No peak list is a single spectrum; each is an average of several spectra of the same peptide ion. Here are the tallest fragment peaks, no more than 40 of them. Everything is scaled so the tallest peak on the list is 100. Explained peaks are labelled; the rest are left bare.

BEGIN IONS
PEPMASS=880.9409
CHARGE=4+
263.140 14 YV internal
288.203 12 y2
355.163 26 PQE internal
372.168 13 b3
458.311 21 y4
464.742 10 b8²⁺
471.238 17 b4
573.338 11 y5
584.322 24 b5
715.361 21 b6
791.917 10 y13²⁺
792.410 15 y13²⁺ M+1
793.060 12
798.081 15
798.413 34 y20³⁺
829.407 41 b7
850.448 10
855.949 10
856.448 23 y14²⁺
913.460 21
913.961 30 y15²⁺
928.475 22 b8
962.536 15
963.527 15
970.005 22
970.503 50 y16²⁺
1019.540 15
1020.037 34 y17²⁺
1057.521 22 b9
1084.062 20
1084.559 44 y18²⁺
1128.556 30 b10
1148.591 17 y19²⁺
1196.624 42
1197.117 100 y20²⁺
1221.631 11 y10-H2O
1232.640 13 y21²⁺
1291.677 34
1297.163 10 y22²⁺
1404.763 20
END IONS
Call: AHYVLMNVEAPQEVIDELETTFRFN[Deamidated]DAVIR (confidence 99%)
Mods: deamidation on N25
Monoisotopic mass: 3519.7344 Da
Intensity explained: 73%
Bonds covered: 18 of 29
From protein: Small ribosomal subunit protein bS6 (rpsF, P02358)
Location: 57-86
Species: Escherichia coli
Residues whose order the peaks leave open: A1-Y3, L18-N25, A27-V28, I29-R30

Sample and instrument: Source organism: Escherichia coli. Fragmentation was carried out by HCD.